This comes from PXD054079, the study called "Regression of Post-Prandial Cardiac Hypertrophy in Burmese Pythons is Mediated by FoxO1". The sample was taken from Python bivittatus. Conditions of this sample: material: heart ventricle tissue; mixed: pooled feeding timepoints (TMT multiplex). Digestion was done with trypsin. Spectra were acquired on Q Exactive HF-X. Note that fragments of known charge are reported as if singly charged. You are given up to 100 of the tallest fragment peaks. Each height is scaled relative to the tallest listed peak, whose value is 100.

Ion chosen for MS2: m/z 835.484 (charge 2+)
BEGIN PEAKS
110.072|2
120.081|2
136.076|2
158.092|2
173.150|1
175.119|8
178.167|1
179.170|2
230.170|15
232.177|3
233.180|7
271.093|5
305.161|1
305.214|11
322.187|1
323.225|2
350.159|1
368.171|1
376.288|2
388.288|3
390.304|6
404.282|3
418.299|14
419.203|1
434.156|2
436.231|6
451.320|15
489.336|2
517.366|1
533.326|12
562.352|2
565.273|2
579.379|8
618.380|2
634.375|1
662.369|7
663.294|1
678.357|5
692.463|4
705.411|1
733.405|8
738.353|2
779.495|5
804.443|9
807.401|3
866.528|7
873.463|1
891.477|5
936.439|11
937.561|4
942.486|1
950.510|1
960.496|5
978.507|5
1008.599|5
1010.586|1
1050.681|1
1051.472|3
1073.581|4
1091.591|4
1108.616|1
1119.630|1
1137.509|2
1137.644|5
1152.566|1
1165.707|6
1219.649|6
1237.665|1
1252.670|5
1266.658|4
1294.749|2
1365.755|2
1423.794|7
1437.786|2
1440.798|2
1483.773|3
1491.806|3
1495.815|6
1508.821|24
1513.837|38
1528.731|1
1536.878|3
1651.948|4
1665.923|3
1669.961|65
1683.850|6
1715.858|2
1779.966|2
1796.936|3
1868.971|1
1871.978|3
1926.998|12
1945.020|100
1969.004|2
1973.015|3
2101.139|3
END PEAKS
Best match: [+304.2071]-LDEAASSLQK[+304.2071]
How sure: 99%
Modified residues: a TMTpro tag on the N-terminus and a TMTpro tag on K10 | Monoisotopic mass: 1668.9543 Da | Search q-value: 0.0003 | Protein: Gamma-soluble NSF attachment protein (NAPG, A0A9F2R1Z5) | Taxon: Python bivittatus | Observed mass: 1668.953 Da | Order not shown by the fragments: none
Ions assigned: precursor at 1669.961, y(1) at 451.320, b(1) at 418.299, b(2) at 533.326, tag ion at 305.214, b(5) at 804.443, b(4) at 733.405, y(2) at 579.379, y(5) at 866.528, b(3) at 662.369, a(1) at 390.304, b(9) at 1219.649, y(4) at 779.495, y(9) at 1252.670, b(6) at 891.477, b(7)-H2O at 960.496, y(7) at 1008.599, y(8) at 1137.644, b(7) at 978.507, y(3) at 692.463, y(6) at 937.561, b(8)-H2O at 1073.581, b(8) at 1091.591, y(2)-NH3 at 562.352, a(4) at 705.411, b(6)-H2O at 873.463, a(3) at 634.375, y(8)-H2O at 1119.630, a(7) at 950.510